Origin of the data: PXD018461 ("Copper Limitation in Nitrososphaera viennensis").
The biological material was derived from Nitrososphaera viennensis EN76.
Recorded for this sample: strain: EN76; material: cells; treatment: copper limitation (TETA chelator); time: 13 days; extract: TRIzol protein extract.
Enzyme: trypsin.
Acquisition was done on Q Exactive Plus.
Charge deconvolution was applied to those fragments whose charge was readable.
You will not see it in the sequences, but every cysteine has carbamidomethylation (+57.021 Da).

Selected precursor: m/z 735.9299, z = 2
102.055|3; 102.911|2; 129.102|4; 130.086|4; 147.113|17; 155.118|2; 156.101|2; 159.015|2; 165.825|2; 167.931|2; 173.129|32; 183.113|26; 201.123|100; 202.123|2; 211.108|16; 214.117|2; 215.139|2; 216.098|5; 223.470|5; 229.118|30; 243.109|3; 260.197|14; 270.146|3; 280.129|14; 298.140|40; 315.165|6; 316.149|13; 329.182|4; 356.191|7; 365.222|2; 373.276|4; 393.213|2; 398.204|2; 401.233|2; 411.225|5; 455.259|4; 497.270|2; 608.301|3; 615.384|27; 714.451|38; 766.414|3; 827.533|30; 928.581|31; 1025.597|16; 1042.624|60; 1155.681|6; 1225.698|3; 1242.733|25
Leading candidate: EVSLNTLVNQILK, firm, 99%
PTMs: none
Theoretical neutral mass: 1469.8453 Da
Mass error: -0.1 ppm
Matched intensity: 81%
Bond coverage: 10 of 12
Protein match: Uncharacterized protein (NVIE_017750, A0A060HHG0)
Position in protein: 63-75
Precursor neutral mass: 1469.845 Da
Stretches of unproven order: E1-V2, N9-Q10
Explained peaks: 147.113: y(1), 260.197: y(2), 373.276: y(3), 615.384: y(5), 714.451: y(6), 827.533: y(7), 928.581: y(8), 1042.624: y(9), 1242.733: y(11), 229.118: b(2), 316.149: b(3), 129.102: y(1)-H2O, 130.086: y(1)-NH3, 1025.597: y(9)-NH3, 211.108: b(2)-H2O, 298.140: b(3)-H2O, 411.225: b(4)-H2O, 102.055: a(1), 201.123: a(2), 214.117: internal-VN, 215.139: internal-TL, 216.098: internal-NT, 243.109: internal-NQ, 315.165: internal-SLN, 329.182: internal-LNT, 356.191: internal-NQI, 455.259: internal-LVNQ